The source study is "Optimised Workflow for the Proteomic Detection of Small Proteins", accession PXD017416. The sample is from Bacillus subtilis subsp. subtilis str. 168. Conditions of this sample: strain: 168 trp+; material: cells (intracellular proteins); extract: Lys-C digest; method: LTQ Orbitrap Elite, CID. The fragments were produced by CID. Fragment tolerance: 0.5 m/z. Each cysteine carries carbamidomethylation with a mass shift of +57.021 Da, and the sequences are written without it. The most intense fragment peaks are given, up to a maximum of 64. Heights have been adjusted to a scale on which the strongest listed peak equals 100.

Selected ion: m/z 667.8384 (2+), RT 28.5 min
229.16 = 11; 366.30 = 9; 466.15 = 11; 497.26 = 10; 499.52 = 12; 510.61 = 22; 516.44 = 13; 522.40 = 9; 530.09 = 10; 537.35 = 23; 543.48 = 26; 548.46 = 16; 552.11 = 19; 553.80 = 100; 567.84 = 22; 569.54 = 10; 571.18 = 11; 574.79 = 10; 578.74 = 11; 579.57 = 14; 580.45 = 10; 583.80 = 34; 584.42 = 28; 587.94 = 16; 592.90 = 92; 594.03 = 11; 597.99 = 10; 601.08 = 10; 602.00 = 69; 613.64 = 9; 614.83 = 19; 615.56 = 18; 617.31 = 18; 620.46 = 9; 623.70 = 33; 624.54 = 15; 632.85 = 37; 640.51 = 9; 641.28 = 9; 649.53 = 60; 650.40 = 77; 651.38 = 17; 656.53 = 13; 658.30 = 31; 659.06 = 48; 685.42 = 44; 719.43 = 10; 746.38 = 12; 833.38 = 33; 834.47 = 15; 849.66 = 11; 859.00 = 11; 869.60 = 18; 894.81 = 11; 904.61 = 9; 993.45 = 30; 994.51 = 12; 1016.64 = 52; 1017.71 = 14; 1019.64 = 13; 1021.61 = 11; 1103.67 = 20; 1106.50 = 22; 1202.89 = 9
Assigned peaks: 650.40 y6 | 1021.61 y9 +NRT | 584.42 b5 | 685.42 b6 +T | 869.60 b8 +PS | 1016.64 b9 +F | 1103.67 b10 +S | 602.00 b11^2 +V | 659.06 precursor-18^2 | 651.38 y6 isotope | 1017.71 b9 isotope
Peptide call: AELNRTPSFSVN, 99%
Monoisotopic mass: 1333.6626 Da | Bond coverage: 7 of 11 | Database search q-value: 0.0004 | Species: Bacillus subtilis | Precursor neutral mass: 1333.662 Da | Peptide ends: one end was not made by the enzyme